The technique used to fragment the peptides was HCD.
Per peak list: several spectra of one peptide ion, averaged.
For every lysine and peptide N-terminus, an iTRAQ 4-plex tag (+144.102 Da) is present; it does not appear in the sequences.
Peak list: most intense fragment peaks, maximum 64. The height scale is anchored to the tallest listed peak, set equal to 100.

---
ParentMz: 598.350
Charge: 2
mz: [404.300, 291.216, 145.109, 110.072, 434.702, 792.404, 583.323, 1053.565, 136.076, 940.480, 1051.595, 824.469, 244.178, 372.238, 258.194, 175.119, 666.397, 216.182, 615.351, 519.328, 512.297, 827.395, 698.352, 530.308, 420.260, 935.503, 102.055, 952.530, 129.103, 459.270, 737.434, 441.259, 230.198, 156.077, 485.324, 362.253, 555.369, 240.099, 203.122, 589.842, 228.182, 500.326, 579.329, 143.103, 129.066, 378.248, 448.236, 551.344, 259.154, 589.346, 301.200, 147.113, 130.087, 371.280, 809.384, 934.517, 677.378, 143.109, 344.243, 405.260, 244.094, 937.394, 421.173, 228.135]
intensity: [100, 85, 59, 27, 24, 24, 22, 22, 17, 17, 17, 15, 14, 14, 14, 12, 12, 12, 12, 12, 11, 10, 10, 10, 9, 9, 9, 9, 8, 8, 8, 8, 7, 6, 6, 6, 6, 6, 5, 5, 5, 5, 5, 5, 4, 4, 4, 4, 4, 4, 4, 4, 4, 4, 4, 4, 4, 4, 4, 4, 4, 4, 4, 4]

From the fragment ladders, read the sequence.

Precursor neutral mass is 1194.685 Da (m/z 598.350, charge state 2+).

The y-ion series, read from the C-terminus, with a start of 19.018 (water plus a proton):
y1 291.216: +272.198 = K(+144.10)
y2 404.300: +113.084 = L/I
y3 519.328: +115.028 = D
y4 666.397: +147.069 = F
y5 737.434: +71.037 = A
y6 824.469: +87.035 = S
y7 952.530: +128.061 = Q
MH+ - last y ion: 243.16 = V with the terminal +144.10

The b ions, taken from the N-terminus, build up from a proton (1.007):
b1 244.178: +243.171 = V with the terminal +144.10
b2 372.238: +128.060 = Q
b3 459.270: +87.032 = S
b4 530.308: +71.038 = A
b5 677.378: +147.070 = F
b6 792.404: +115.026 = D
Spacing between the final b ion and MH+ minus water: 385.28 = tentatively K(+144.10) + L/I, order unknown

Peptide: VQSAFDIK | calculated mass: 1194.685 Da. Caveat: nothing in these steps tells L from I.

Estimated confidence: very high
Ion assignments: intact tag (145.11); a1 (216.18); b1 (244.18); y1 (291.22); a2 (344.24); b2 (372.24); y2 (404.30); int. SAFD (421.17); b3-H2O (441.26); b3 (459.27); b4-H2O (512.30); y3 (519.33); b4 (530.31); precursor-H2O++ (589.35); precursor-NH3++ (589.84); y4 (666.40); b5 (677.38); y5 (737.43); b6 (792.40); y6 (824.47); y7-H2O (934.52); y7-NH3 (935.50); y7 (952.53)